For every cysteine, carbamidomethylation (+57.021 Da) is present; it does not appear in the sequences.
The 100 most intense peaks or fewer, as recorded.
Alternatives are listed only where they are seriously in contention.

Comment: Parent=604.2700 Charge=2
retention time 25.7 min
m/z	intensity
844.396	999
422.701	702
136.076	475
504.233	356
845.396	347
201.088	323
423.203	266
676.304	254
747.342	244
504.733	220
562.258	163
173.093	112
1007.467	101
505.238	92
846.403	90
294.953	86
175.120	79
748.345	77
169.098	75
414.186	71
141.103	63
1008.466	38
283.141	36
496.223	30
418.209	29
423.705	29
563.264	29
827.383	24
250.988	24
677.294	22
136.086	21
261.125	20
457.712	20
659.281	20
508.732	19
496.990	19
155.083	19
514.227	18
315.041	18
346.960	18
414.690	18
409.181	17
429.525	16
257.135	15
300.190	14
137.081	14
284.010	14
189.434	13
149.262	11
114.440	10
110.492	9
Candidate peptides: {"AEYPANGSGADR": "secure"}
Elemental formula: C49H74N16O20 | Mass error: -0.9 ppm | Share of listed intensity explained: 92% | Bond coverage: 7 of 11 | Source protein: Cytoplasmic protein NCK2 (NCK2, O43639) | Protein positions: 97-108 | Species: Homo sapiens | Precursor neutral mass: 1206.525 Da | Residues the ladder does not order: A1-E2, G7-S8, G9-D11
Matched peaks:
ion	m/z
y9+	844.396
y9++	422.701
imm. Y	136.076
y10++	504.233
y9+ isotope	845.396
b2+	201.088
y9++ isotope	423.203
y7+	676.304
y8+	747.342
y10++ isotope	504.733
y6+	562.258
a2+	173.093
y10+	1007.467
y10++ 2nd isotope	505.238
y9+ 2nd isotope	846.403
y1+	175.120
y8+ isotope	748.345
internal PA	169.098
y9-NH3++	414.186
internal PA-CO	141.103
y10+ isotope	1008.466
internal PAN	283.141
y4+	418.209
y9++ 2nd isotope	423.705
y6+ isotope	563.264
internal YP	261.125
y7-NH3+	659.281
b5-H2O+	514.227
y9-NH3++ isotope	414.690
imm. Y isotope	137.081

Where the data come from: Taxon: Homo sapiens. Spectra were acquired by HCD fragmentation.